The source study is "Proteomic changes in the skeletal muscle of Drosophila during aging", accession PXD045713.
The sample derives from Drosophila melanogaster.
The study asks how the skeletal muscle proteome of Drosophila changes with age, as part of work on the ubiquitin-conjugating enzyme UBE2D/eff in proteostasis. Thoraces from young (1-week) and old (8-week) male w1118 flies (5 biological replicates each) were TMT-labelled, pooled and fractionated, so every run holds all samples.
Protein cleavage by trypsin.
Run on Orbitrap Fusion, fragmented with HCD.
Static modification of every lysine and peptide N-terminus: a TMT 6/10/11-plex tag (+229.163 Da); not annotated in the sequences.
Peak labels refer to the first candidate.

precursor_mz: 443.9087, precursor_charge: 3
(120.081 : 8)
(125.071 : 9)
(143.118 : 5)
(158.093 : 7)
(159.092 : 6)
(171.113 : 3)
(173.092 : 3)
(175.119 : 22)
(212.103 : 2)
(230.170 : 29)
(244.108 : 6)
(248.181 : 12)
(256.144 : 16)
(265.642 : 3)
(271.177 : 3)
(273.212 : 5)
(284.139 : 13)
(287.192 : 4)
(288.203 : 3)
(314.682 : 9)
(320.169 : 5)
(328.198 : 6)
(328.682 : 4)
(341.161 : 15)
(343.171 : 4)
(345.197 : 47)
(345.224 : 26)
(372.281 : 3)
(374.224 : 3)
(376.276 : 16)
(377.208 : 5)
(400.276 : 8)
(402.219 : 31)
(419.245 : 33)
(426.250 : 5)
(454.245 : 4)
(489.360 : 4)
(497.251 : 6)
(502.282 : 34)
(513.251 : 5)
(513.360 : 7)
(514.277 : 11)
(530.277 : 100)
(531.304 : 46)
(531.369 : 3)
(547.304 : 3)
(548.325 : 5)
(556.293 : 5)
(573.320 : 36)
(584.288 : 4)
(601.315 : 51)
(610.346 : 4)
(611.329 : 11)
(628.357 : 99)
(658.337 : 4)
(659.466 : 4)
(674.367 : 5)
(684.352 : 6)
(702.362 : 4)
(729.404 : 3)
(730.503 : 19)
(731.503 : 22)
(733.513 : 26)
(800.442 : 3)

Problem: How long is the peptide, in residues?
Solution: It has 10 residues.

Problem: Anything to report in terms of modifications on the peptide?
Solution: No, none to report.

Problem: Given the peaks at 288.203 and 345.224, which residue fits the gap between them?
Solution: Taking the difference yields 57.021, in agreement with glycine (G), residue mass 57.021.

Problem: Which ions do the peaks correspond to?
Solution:
* 175.119 = y1
* 288.203 = y2
* 345.224 = y3
* 531.304 = y4
* 628.357 = y5
* 314.682 = y5^2
* 729.404 = y6
* 800.442 = y7
* 345.197 = b1
* 402.219 = b2
* 530.277 = b3
* 601.315 = b4
* 702.362 = b5
* 158.093 = y1-NH3
* 271.177 = y2-NH3
* 328.198 = y3-NH3
* 514.277 = y4-NH3
* 611.329 = y5-NH3
* 513.251 = b3-NH3
* 584.288 = b4-NH3
* 684.352 = b5-H2O
* 374.224 = a2
* 502.282 = a3
* 573.320 = a4
* 674.367 = a5
* 143.118 = internal-GI-CO
* 171.113 = internal-GI
* 173.092 = internal-AT
* 244.108 = internal-WG
* 256.144 = internal-PW-CO
* 284.139 = internal-PW
* 341.161 = internal-PWG
* 454.245 = internal-PWGI
* 159.092 = imm(W)
* 230.170 = intact tag

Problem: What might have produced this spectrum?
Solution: DGQATPWGIR, high, 99%

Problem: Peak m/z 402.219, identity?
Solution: The ion b2 accounts for m/z 402.219: the first 2 residues (DG), charge 1+.

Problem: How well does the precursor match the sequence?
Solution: Calculated m/z: 443.9086; error: +0.2 ppm.

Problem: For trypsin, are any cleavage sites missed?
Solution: No missed sites.

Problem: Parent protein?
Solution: MIP21713p (CG6416-RB, D6W4L4), residues 15 to 24 (not unique: other genes encoding it, 1).